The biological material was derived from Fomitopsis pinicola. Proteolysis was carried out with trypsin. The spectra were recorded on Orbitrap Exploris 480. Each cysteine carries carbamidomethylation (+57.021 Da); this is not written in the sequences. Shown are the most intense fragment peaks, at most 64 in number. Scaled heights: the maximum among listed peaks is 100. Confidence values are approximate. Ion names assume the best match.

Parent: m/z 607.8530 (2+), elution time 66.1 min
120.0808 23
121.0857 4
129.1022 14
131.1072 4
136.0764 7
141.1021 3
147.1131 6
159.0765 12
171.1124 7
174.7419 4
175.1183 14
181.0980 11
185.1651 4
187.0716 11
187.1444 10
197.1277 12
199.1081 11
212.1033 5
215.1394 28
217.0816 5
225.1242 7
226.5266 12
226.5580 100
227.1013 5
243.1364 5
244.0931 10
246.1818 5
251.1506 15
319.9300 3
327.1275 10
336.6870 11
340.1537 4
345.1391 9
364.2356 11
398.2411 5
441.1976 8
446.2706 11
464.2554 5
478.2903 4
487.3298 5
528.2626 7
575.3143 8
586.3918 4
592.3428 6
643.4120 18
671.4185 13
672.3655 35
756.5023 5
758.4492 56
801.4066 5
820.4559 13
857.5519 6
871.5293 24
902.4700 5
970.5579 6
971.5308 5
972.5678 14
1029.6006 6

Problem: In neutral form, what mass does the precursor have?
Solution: 1213.691 Da = 2 × (m/z − 1.00728).

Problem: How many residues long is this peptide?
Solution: Peptide length = 12 residues.

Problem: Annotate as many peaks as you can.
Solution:
- 215.1394: a2
- 643.4120: y7
- 129.1022: y1-H2O
- 972.5678: y10
- 441.1976: b4-H2O
- 225.1242: b2-H2O
- 857.5519: y9
- 147.1131: y1
- 487.3298: y5
- 246.1818: y2
- 756.5023: y8
- 243.1364: b2
- 586.3918: y6
- 340.1537: b3-H2O

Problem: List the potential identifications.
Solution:
  EIDTLGVAGIVK	99%
Probably mixed in: LHIVELDVTEPEASIR (3+), giving y1 175.1183, b2 251.1506, b3 364.2356, y4 446.2706, y5 575.3143, b5 592.3428, y6 672.3655, y7 801.4066, b7 820.4559